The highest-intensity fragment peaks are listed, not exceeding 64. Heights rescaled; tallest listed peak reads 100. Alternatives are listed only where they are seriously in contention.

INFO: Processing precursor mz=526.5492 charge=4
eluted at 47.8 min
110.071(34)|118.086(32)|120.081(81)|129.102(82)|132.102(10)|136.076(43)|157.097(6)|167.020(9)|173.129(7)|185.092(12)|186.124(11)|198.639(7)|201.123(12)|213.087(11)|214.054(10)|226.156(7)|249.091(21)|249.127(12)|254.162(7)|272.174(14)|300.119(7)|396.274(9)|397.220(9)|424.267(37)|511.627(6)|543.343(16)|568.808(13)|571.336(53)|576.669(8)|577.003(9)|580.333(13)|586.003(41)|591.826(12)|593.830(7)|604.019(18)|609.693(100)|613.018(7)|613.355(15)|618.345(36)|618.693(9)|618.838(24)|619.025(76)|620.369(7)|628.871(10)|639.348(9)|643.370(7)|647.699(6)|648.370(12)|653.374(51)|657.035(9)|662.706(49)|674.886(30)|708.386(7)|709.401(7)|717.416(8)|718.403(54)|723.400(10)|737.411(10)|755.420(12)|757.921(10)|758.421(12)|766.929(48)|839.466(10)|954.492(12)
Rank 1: PRAVFPSIVGRPRHQGVMV
Confidence in the match: 0.99
Alternatives: -
Modifications: none
Molecular formula: C94H155N31O22S
Precursor error: -0.3 ppm
Share of listed intensity explained: 60%
Backbone bonds with an ion: 10 of 18
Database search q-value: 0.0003
Precursor neutral mass: 2102.168 Da
Residues the ladder does not order: P1-R2, A3-V4, G10-G16
Matched peaks: 110.071 [imm(H)] | 118.086 [y1] | 120.081 [imm(F)] | 129.102 [int(VG-CO)] | 157.097 [int(VG)] | 173.129 [int(SI-CO)] | 185.092 [int(PS)] | 201.123 [int(SI)] | 249.127 [y2] | 254.162 [b2] | 396.274 [a4] | 424.267 [b4] | 511.627 [y14 3+] | 543.343 [a5] | 568.808 [y10 2+] | 571.336 [b5] | 586.003 [b16 3+] | 618.345 [y11 2+] | 619.025 [b17 3+] | 662.706 [b18 3+] | 674.886 [y12 2+] | 709.401 [y13-H2O 2+] | 718.403 [y13 2+] | 737.411 [b7-H2O] | 755.420 [b7] | 757.921 [y14-H2O 2+] | 758.421 [y14-NH3 2+] | 766.929 [y14 2+]

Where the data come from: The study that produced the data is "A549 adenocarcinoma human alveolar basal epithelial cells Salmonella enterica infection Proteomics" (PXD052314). The study's record names Escherichia coli and Homo sapiens. These peptides were analyzed without prior protease digestion. Spectra were acquired by HCD fragmentation; the instrument was Orbitrap Exploris 480.